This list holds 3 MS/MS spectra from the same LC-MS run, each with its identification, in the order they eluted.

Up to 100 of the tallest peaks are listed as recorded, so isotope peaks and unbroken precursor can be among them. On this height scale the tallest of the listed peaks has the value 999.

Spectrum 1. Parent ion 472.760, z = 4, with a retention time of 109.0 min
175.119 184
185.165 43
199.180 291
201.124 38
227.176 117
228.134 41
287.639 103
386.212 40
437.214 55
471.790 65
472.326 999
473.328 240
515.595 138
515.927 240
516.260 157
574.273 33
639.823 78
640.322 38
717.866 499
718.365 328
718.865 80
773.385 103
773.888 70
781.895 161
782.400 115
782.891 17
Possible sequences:
  LLVQGVGTRFDKHFDR (0.90)
PTMs: none | Theoretical neutral mass: 1887.0115 Da | Taxon: Pseudomonas putida | Residues whose order the peaks leave open: G5-V6, G7-K12, F14-D15
Assignments: 175.119 -> y1, 199.180 -> a2, 227.176 -> b2, 228.134 -> internal VQ, 287.639 -> y4(2+), 437.214 -> y3, 574.273 -> y4, 639.823 -> y10(2+), 640.322 -> y10(2+) M+1, 717.866 -> y12(2+), 718.365 -> y12(2+) M+1, 718.865 -> y12(2+) M+2, 773.385 -> y13-NH3(2+), 773.888 -> y13-NH3(2+) M+1, 781.895 -> y13(2+), 782.400 -> y13(2+) M+1

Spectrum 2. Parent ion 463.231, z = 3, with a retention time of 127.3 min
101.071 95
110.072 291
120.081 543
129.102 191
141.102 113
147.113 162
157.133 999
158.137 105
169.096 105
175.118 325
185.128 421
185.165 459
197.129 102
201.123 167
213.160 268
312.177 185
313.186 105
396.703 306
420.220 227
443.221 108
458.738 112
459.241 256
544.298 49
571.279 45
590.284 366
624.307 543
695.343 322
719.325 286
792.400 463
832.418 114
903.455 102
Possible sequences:
  LDQQALEFMHR (0.99)
PTMs: none | Theoretical neutral mass: 1386.6714 Da | Taxon: Pseudomonas putida | Residues whose order the peaks leave open: L1-Q4
Assignments: 101.071 -> imm Q, 110.072 -> imm H, 120.081 -> imm F, 175.118 -> y1, 201.123 -> a2, 312.177 -> y2, 313.186 -> internal QAL, 443.221 -> y3, 571.279 -> y9-H2O(2+), 590.284 -> y4, 719.325 -> y5, 832.418 -> y6, 903.455 -> y7

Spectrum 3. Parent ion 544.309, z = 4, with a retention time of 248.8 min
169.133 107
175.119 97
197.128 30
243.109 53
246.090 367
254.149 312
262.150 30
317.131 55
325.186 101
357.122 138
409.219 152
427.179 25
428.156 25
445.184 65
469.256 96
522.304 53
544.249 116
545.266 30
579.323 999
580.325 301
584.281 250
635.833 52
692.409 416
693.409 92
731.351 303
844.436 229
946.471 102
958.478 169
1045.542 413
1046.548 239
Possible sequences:
  FSGVAHSLFVPVGAILGIYAR (0.90)
PTMs: none | Theoretical neutral mass: 2173.2048 Da | Taxon: Pseudomonas putida | Residues whose order the peaks leave open: F1-F9, P11-I15, Y19-A20
Assignments: 169.133 -> internal VP-CO, 175.119 -> y1, 197.128 -> internal VP, 254.149 -> internal PVG, 325.186 -> internal PVGA, 409.219 -> y3, 522.304 -> y4, 579.323 -> y5, 580.325 -> y5 M+1, 692.409 -> y6, 693.409 -> y6 M+1, 946.471 -> b9, 1045.542 -> b10, 1046.548 -> b10 M+1
Probable second peptide in the scan: MNLFDFFR, 2+, precursor 545.26. Ions: 246.090 -> b2, 469.256 -> y3, 584.281 -> y4, 731.351 -> y5, 844.436 -> y6, 958.478 -> y7

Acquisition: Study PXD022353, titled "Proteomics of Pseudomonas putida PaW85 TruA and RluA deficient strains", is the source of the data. Source organism: Pseudomonas putida KT2440. Conditions of this sample: strain: PaW85 (KT2440 isogenic); material: whole cells; genotype: truA deletion; medium: M9 glucose + casamino acids; time: mid-log phase. The proteins had been digested by trypsin. Mass spectrometer used: LTQ Orbitrap XL.